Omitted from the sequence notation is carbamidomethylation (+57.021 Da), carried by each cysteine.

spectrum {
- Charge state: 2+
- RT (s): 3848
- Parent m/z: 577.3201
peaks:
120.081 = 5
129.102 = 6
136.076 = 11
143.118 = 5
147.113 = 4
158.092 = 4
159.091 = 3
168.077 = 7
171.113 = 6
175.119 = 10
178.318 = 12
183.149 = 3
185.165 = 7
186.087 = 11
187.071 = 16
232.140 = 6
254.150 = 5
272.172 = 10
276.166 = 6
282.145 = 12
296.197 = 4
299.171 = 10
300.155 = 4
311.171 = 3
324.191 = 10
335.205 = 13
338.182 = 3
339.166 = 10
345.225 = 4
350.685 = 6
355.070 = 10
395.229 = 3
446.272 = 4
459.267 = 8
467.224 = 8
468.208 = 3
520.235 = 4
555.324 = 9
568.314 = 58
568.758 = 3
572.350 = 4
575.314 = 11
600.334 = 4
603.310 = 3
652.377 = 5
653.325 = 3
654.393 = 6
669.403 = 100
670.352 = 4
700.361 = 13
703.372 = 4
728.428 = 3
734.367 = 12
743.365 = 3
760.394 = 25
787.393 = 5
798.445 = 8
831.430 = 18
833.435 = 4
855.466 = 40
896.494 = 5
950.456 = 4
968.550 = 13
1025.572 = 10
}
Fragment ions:
* 175.12 = y1
* 232.14 = y2
* 345.23 = y3
* 459.27 = y4
* 572.35 = y5
* 669.40 = y6
* 335.21 = y6++
* 798.45 = y7
* 855.47 = y8
* 968.55 = y9
* 1025.57 = y10
* 186.09 = b2
* 299.17 = b3
* 555.32 = y5-NH3
* 652.38 = y6-NH3
* 168.08 = b2-H2O
* 282.15 = b3-NH3
* 338.18 = b4-H2O
* 339.17 = b4-NH3
* 467.22 = b5-H2O
* 468.21 = b5-NH3
* 158.09 = a2
* 568.31 = prec-H2O++
* 143.12 = int. GL-CO
* 171.11 = int. GL
* 187.07 = int. GE
* 300.16 = int. LGE
Possible sequences:
1. QGLGEPLNLGR - 99%
Mods: none
Calculated monoisotopic mass: 1152.6251 Da
Bonds covered: 10 of 10
Neutral mass: 1152.626 Da
Residues whose order the peaks leave open: none
Probably mixed in: QTNVQVLYSPGDVQGK, charge 3, m/z 578.30; its peaks: y1 147.11, y6 603.31, b6 670.35, y7 700.36, y8 787.39, y9 950.46

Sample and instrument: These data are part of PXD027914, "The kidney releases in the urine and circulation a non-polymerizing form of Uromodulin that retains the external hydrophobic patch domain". Conditions of this sample: organism: Homo sapiens; method: Orbitrap Fusion Lumos, trypsin digest, EThcD. Enzyme used for proteolysis: trypsin. Ion dissociation was performed by HCD.